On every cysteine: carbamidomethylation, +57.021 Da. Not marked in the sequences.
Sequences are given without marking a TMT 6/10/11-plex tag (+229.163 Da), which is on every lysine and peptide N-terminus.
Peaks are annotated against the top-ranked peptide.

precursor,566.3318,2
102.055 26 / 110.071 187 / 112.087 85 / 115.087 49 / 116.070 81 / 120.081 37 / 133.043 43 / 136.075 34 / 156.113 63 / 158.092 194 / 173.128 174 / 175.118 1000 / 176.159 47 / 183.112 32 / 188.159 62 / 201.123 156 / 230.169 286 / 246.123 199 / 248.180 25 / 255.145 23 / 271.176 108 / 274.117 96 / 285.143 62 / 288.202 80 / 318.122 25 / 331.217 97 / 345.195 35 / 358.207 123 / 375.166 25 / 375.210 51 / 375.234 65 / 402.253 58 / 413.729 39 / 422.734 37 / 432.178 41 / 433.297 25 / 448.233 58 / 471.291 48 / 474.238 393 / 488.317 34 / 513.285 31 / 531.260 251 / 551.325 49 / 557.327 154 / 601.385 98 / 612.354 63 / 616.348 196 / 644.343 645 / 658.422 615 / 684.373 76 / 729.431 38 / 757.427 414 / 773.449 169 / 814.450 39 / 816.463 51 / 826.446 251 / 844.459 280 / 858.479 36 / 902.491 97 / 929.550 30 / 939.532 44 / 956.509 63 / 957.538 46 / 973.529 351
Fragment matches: 175.118 y1; 288.202 y2; 375.234 y3; 488.317 y4; 658.422 y6; 773.449 y7; 474.238 b2; 531.260 b3; 644.343 b4; 757.427 b5; 844.459 b6; 957.538 b7; 158.092 y1-NH3; 271.176 y2-NH3; 358.207 y3-NH3; 471.291 y4-NH3; 826.446 b6-H2O; 939.532 b7-H2O; 331.217 a1; 616.348 a4; 729.431 a5; 816.463 a6; 929.550 a7; 557.327 p-H2O 2+; 173.128 int. IS-CO; 183.112 int. IS-H2O; 201.123 int. IS; 102.055 imm(E); 112.087 imm(R-NH3); 230.169 whole tag
Possible identities:
1. EDGIISLR	99%
Molecular formula: C46[13C]4H87N12[15N]O16 | Theoretical neutral mass: 1130.6498 Da | Explained intensity: 73% | Cleavages seen: 7 of 7 | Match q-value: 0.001 | Stretches of unproven order: none

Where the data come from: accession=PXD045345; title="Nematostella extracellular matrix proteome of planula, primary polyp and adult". The sample was prepared from Nematostella vectensis. Recorded for this sample: material: decellularized mesoglea (extracellular matrix). Proteolysis was carried out with trypsin. Data acquired on Q Exactive.